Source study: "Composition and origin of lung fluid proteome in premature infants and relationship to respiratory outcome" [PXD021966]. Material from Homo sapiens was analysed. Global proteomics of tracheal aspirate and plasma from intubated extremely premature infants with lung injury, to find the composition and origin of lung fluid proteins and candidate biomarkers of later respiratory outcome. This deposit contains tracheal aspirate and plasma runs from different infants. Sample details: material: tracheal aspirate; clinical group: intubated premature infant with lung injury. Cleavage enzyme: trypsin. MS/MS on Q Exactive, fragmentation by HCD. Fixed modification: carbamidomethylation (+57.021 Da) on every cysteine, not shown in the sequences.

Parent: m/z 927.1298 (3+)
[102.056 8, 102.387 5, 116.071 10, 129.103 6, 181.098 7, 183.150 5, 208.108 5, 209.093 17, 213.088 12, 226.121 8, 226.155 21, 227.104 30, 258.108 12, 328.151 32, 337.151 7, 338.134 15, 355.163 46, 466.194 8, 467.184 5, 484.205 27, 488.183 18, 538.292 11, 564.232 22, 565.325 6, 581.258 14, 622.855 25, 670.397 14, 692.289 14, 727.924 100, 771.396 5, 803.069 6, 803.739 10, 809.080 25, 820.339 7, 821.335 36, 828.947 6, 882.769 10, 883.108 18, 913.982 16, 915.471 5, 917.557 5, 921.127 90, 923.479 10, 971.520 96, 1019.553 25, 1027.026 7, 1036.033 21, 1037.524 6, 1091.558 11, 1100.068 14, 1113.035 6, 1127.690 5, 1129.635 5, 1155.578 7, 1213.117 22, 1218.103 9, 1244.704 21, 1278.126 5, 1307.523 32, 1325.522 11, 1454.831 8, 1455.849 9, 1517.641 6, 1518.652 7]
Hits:
1) QPEPEQEPGMSDPLPKPLRDPLPDP [0.98]
Chemical formula: C122H191N31O41S
Calculated monoisotopic mass: 2778.3534 Da
Mass error: +5.1 ppm
Explained intensity: 88%
Cleavages seen: 12 of 24
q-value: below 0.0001
From protein: Pulmonary surfactant-associated protein B (SFTPB, P07988)
Annotated peaks:
| m/z | ion |
|---|---|
| 102.056 | Imm-E |
| 116.071 | y1+ |
| 208.108 | b2-H2O+ |
| 209.093 | b2-NH3+ |
| 213.088 | y2-H2O+ |
| 226.121 | b2+ |
| 226.155 | PK internal |
| 227.104 | PE internal |
| 258.108 | EQ internal |
| 328.151 | y3+ |
| 337.151 | b3-H2O+ |
| 338.134 | b3-NH3+ |
| 355.163 | b3+ |
| 484.205 | EPEQ internal |
| 488.183 | PGMSD internal |
| 538.292 | y5+ |
| 564.232 | b5-NH3+ |
| 565.325 | y10-H2O++ |
| 581.258 | b5+ |
| 622.855 | y11++ |
| 670.397 | y12-H2O++ |
| 692.289 | b6-NH3+ |
| 727.924 | y13++ |
| 809.080 | y22+++ |
| 820.339 | b7-H2O+ |
| 821.335 | b7-NH3+ |
| 828.947 | y15++ |
| 913.982 | y17-H2O++ |
| 921.127 | precursor-H2O+++ |
| 971.520 | y18++ |
| 1019.553 | y9+ |
| 1027.026 | y19-H2O++ |
| 1036.033 | y19++ |
| 1091.558 | y20-NH3++ |
| 1100.068 | y20++ |
| 1113.035 | b20-NH3++ |
| 1129.635 | y10-H2O+ |
| 1155.578 | y21-H2O++ |
| 1213.117 | y22++ |
| 1218.103 | b22-NH3++ |
| 1244.704 | y11+ |
| 1307.523 | b12-H2O+ |
| 1325.522 | b12+ |
| 1454.831 | y13+ |
| 1517.641 | b14-H2O+ |
| 1518.652 | b14-NH3+ |